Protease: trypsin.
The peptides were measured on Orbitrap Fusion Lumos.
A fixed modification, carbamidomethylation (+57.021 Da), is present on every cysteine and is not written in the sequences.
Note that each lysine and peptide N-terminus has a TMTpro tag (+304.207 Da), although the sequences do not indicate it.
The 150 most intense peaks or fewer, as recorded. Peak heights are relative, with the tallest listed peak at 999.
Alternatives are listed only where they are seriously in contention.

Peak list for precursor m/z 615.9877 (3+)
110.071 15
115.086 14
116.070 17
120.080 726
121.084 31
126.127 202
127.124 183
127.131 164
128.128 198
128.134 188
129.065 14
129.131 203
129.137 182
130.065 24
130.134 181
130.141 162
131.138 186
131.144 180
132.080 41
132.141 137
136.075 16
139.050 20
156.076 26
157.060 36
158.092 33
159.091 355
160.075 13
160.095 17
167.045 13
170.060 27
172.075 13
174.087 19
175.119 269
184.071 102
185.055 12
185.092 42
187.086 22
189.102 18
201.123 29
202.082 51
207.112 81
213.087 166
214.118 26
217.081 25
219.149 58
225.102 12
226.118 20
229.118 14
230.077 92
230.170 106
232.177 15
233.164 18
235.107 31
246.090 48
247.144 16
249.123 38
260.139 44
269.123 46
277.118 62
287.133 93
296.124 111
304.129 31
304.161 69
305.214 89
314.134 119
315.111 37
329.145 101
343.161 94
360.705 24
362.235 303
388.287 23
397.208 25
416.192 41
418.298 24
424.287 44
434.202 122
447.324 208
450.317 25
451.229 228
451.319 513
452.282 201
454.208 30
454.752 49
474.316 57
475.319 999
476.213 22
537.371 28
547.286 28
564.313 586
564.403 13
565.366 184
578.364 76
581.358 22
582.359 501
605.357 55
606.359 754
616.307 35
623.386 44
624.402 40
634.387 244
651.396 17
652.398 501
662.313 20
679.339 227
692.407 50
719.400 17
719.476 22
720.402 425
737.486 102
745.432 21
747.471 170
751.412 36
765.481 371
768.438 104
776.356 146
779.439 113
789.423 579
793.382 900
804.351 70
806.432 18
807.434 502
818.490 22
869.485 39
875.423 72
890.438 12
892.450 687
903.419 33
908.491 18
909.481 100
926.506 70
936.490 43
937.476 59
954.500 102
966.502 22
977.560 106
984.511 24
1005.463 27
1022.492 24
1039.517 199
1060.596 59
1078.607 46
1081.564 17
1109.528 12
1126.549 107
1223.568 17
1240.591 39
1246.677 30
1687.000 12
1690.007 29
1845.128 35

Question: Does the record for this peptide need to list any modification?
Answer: No, nothing to report.

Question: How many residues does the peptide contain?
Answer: Its length is 13 residues.

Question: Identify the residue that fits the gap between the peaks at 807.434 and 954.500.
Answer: With a residue mass of 147.068, phenylalanine (F) matches the gap of 147.066.

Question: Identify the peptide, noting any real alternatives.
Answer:
1. GIMNSFVNDIFER (confidence 99%)

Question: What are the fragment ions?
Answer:
175.119: y1
304.161: y2
451.229: y3
226.118: y3(2+)
564.313: y4
679.339: y5
793.382: y6
892.450: y7
1039.517: y8
1126.549: y9
1240.591: y10
362.235: b1
475.319: b2
606.359: b3
720.402: b4
807.434: b5
954.500: b6
158.092: y1-NH3
287.133: y2-NH3
434.202: y3-NH3
547.286: y4-NH3
662.313: y5-NH3
776.356: y6-NH3
875.423: y7-NH3
1022.492: y8-NH3
1109.528: y9-NH3
1223.568: y10-NH3
789.423: b5-H2O
936.490: b6-H2O
937.476: b6-NH3
447.324: a2
578.364: a3
692.407: a4
779.439: a5
926.506: a6
174.087: int NS-CO
184.071: int NS-H2O
201.123: int DI-CO
202.082: int NS
207.112: int SF-CO
214.118: int VN
219.149: int FV-CO
229.118: int DI
230.077: int ND
235.107: int SF
246.090: int MN
247.144: int FV
249.123: int FE-CO
277.118: int FE
329.145: int VND
343.161: int NDI
476.213: int FVND
120.080: imm. F
305.214: whole tag
126.127: tag reporter
127.124: tag reporter
127.131: tag reporter
128.128: tag reporter
128.134: tag reporter
129.131: tag reporter
129.137: tag reporter
130.134: tag reporter
130.141: tag reporter
131.138: tag reporter
131.144: tag reporter
132.141: tag reporter
121.084: imm. F M+1

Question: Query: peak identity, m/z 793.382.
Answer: mz=793.382; ion=y6; description=the last 6 residues (NDIFER), charge 1+